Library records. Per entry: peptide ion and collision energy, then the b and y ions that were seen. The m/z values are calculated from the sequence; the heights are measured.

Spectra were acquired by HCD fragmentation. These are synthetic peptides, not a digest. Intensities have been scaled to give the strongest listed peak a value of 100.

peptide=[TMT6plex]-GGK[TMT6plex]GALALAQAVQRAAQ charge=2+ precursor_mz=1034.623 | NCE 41
147.076	17	y1
218.114	5	y2
287.192	17	b1
289.151	4	y3
344.213	5	b2
445.252	17	y4
563.871	71	b8^2
573.310	13	y5
599.390	69	b9^2
663.419	100	b10^2
672.379	13	y6
698.937	71	b11^2
701.471	26	b3
743.416	15	y7
748.472	21	b12^2
758.492	27	b4
812.501	10	b13^2
829.530	42	b5
890.552	20	b14^2
891.531	6	y16^2
926.070	8	b15^2
942.614	30	b6
961.589	8	b16^2
1013.651	44	b7
1055.596	19	y10
1197.772	23	b9
1239.717	21	y12
1310.754	6	y13
1325.831	21	b10
1367.775	18	y14
1396.868	12	b11

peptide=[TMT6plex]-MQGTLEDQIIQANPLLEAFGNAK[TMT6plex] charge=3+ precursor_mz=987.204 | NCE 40
361.211	21	b1
376.276	55	y1
447.313	32	y2
489.269	25	b2
546.291	15	b3
561.356	24	y3
618.377	63	y4
647.338	64	b4
760.422	64	b5
765.446	48	y5
836.483	35	y6
889.465	49	b6
965.525	25	y7
1004.492	78	b7
1078.609	17	y8
1132.551	100	b8
1191.693	4	y9
1245.635	38	b9
1288.746	16	y10
1358.719	14	b10
1402.789	3	y11
1486.777	4	b11

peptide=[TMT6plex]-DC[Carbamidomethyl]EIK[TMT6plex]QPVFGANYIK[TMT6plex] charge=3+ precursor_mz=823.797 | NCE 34
345.197	13	b1
376.276	43	y1
489.360	23	y2
505.228	3	b2
552.810	27	b5^2
616.839	100	b6^2
619.361	2	y9^2
634.270	16	b3
652.423	13	y3
665.365	20	b7^2
714.900	63	b8^2
747.354	9	b4
766.466	20	y4
788.434	24	b9^2
816.945	16	b10^2
837.503	9	y5
852.463	16	b11^2
862.019	10	y11^2
894.525	32	y6
909.485	22	b12^2
918.561	6	y12^2
991.016	18	b13^2
1041.593	34	y7
1047.558	8	b14^2
1063.098	13	y14^2
1104.612	6	b5
1140.661	3	y8
1232.671	14	b6
1237.714	39	y9
1365.773	2	y10

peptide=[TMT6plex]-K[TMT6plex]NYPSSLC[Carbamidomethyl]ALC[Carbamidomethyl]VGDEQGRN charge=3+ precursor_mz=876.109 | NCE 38
133.061	4	y1
289.162	3	y2
294.218	7	b1^2
346.183	10	y3
351.239	34	b2^2
432.771	66	b3^2
474.242	21	y4
481.297	9	b4^2
524.813	55	b5^2
568.329	100	b6^2
587.428	17	b1
603.284	53	y5
624.871	51	b7^2
701.471	19	b2
704.887	93	b8^2
718.311	8	y6
740.405	55	b9^2
775.333	45	y7
796.947	21	b10^2
864.534	17	b3
874.401	24	y8
876.963	5	b11^2
1012.521	2	b14^2
1034.432	31	y9
1048.619	4	b5
1135.651	7	b6
1147.516	17	y10
1218.553	15	y11
1248.735	6	b7
1378.584	10	y12
1408.766	2	b8
1479.803	2	b9
1491.668	2	y13
1578.700	1	y14
1762.785	1	y16

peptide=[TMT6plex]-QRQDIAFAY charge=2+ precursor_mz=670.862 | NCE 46
182.081	16	y1
253.118	4	y2
358.229	8	b1
379.211	100	b4^2
435.753	8	b5^2
471.272	4	b6^2
514.330	8	b2
642.388	2	b3
757.415	22	b4
870.500	4	b5
941.537	2	b6

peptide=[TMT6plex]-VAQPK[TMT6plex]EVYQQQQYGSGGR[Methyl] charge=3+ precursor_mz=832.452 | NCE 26
189.135	21	y1
303.178	6	y3
329.239	68	b1
390.210	7	y4
400.276	32	b2
447.231	35	y5
491.826	25	b5^2
528.334	61	b3
556.347	86	b6^2
605.882	100	b7^2
610.294	26	y6
643.300	7	y11^2
687.413	75	b8^2
751.443	76	b9^2
815.472	66	b10^2
866.411	26	y8
879.501	46	b11^2
943.530	39	b12^2
984.510	45	y15^2
1025.062	15	b13^2
1048.540	11	y16^2
1084.058	44	y17^2
1097.089	9	b15^2
1122.529	13	y10
1154.110	12	b17^2
1285.592	15	y11
1384.660	5	y12

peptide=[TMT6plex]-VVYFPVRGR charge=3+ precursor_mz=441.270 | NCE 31
175.119	10	y1
232.140	7	y2
244.159	1	y4^2
292.685	14	y5^2
329.239	20	b1
366.219	8	y6^2
388.242	3	y3
428.307	70	b2
447.751	11	y7^2
487.310	3	y4
497.285	34	y8^2
545.834	4	b7^2
574.345	6	b8^2
584.363	61	y5
591.370	100	b3
731.431	8	y6
738.439	23	b4
894.494	10	y7
934.560	1	b6
993.563	6	y8

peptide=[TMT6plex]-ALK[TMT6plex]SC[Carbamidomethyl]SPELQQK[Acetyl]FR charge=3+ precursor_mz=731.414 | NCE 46
161.597	2	y2^2
175.119	66	y1
301.207	100	b1
322.187	16	y2
414.291	38	b2
429.794	9	b4^2
492.293	12	y3
509.810	20	b5^2
553.326	22	b6^2
620.352	10	y4
666.373	29	b8^2
748.410	9	y5
771.549	4	b3
861.494	20	y6
990.537	4	y7
1087.589	15	y8
1174.621	9	y9

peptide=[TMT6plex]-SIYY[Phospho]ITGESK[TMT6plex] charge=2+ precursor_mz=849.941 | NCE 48
317.202	100	b1
376.276	14	y1
430.286	50	b2
463.308	19	y2
592.350	5	y3
593.350	41	b3
649.372	9	y4
750.419	8	y5
836.379	12	b4
863.504	2	y6
949.463	1	b5

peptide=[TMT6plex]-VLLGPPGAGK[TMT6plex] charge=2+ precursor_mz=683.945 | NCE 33
329.239	82	b1
329.708	4	y5^2
376.276	13	y1
378.234	29	y6^2
406.745	5	y7^2
433.297	21	y2
442.323	100	b2
504.334	7	y3
519.829	3	y9^2
555.407	98	b3
561.356	9	y4
612.428	88	b4
658.409	33	y5
709.481	5	b5
755.461	88	y6
812.483	96	y7
863.555	2	b7
925.567	31	y8
934.592	4	b8
991.614	2	b9
1038.651	27	y9

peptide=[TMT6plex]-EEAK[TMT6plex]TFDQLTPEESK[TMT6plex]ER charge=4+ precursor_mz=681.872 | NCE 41
175.119	37	y1
304.162	3	y2
331.213	11	y3^2
359.213	15	b1
374.729	19	y4^2
439.251	21	y5^2
458.779	24	b4^2
488.255	20	b2
503.772	2	y6^2
509.303	21	b5^2
552.298	28	y7^2
559.292	10	b3
582.837	15	b6^2
602.822	9	y8^2
640.350	100	b7^2
659.364	4	y9^2
704.380	48	b8^2
723.393	11	y10^2
746.411	3	y15^3
748.451	7	y4
760.922	11	b9^2
780.907	2	y11^2
789.425	8	y16^3
811.445	7	b10^2
850.790	7	b16^3
877.494	5	y5
904.965	1	y13^2
1006.537	4	y6
1103.589	26	y7
1204.637	8	y8
1279.693	1	b7
1317.721	1	y9

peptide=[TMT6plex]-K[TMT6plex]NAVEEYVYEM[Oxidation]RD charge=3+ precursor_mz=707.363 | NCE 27
290.146	4	y2
294.218	13	b1^2
351.239	17	b2^2
386.758	47	b3^2
436.292	65	b4^2
437.181	38	y3
500.813	59	b5^2
565.335	78	b6^2
566.224	7	y4
646.866	81	b7^2
696.400	100	b8^2
729.287	23	y5
777.932	28	b9^2
828.356	8	y6
842.453	64	b10^2
991.419	12	y7
1120.462	7	y8
1249.504	13	y9

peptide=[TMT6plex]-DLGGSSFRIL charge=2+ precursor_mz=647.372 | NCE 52
132.102	4	y1
245.186	4	y2
345.197	100	b1
401.287	5	y3
458.281	25	b2
515.303	26	b3
548.355	2	y4
572.324	34	b4
659.356	29	b5
746.388	16	b6
836.462	7	y8
893.457	4	b7
949.547	5	y9

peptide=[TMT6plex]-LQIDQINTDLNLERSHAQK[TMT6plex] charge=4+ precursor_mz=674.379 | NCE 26
288.189	3	y3^2
319.193	3	y6^3
343.254	14	b1
356.719	3	y4^2
376.276	33	y1
437.916	2	y9^3
471.313	55	b2
475.611	15	y10^3
478.285	11	y6^2
504.334	17	y2
513.953	3	y11^3
542.807	19	y7^2
547.635	12	y12^3
575.371	19	y3
584.397	45	b3
585.650	29	y13^3
599.349	27	y8^2
623.344	10	y14^3
656.370	100	y9^2
699.424	67	b4
712.430	6	y4
712.912	68	y10^2
731.060	3	b17^3
770.426	62	y11^2
820.950	59	y12^2
827.482	96	b5
877.971	86	y13^2
934.513	10	y14^2
940.567	18	b6
1054.609	6	b7